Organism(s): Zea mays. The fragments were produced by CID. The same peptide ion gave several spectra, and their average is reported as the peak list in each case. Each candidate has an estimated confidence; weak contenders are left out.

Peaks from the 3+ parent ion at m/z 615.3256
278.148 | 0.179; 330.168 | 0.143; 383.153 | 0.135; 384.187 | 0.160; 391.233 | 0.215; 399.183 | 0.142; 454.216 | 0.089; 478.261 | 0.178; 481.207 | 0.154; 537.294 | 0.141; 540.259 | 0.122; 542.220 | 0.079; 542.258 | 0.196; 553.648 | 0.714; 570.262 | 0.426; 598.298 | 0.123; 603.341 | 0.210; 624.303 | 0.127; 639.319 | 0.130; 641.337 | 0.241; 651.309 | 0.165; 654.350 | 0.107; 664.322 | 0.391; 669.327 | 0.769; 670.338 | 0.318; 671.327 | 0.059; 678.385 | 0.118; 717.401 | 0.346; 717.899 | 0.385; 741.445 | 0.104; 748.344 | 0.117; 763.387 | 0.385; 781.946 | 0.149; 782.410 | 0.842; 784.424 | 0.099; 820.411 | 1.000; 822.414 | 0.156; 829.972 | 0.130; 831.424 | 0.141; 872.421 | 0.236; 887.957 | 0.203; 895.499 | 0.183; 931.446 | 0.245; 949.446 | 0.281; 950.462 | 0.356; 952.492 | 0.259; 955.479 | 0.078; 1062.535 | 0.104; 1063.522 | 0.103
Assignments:
278.148 y2
384.187 b5
391.233 y3
478.261 y4
542.258 a6
570.262 b6
598.298 int(PAGSWV)
641.337 a7
651.309 b7-H2O
664.322 y6
669.327 b7
670.338 b7 13C
763.387 y7
782.410 b8
820.411 y8
895.499 b9
931.446 y9-H2O
949.446 y9
1062.535 y10
1063.522 b11-H2O
Putative peptide: APAGSWVLIEGVDASIMK - very strong
Modified residues: none; Formula: C83H134N20O25S; Explained intensity: 55%